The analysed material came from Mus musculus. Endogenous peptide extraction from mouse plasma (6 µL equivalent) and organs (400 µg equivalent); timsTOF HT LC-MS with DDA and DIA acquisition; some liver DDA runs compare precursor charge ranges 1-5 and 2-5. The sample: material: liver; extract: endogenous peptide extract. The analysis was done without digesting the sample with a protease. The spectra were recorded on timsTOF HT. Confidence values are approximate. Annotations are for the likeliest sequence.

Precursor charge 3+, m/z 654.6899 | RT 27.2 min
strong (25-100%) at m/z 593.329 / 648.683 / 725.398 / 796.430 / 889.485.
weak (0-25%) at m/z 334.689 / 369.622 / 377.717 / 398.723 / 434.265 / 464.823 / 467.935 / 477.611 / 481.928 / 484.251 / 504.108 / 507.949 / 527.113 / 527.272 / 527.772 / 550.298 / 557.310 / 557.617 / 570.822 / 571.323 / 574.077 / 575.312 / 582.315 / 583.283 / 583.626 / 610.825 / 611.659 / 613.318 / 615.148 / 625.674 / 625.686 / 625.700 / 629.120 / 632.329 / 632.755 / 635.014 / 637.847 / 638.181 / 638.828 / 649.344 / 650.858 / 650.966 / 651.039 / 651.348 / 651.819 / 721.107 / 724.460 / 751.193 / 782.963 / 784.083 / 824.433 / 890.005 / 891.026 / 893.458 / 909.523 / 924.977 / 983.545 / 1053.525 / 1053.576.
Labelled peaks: {"y4": 434.265, "y5": 571.323, "y6++": 334.689, "y7": 725.398, "y8": 796.430, "y8++": 398.723, "y9": 909.523, "y16++": 889.485, "y16+++": 593.329, "y17+++": 625.674, "b9": 1053.525, "b9++": 527.272, "y6-NH3": 651.348, "b10-NH3++": 575.312, "b11-NH3++": 610.825, "b12-H2O++": 638.828, "precursor-H2O+++": 648.683, "internal-LKEW": 557.310}
Putative peptide: SPPLKEWQSLAGPHSSKL
Conf.: 90%
Next best: n/a
Mods: none; Calculated mass: 1961.0371 Da; Error: +5.5 ppm; Share of listed intensity explained: 47%; Taxon: Mus musculus; Observed mass: 1961.048 Da; Order not fixed by the main ion series: P3-S9, S15-L18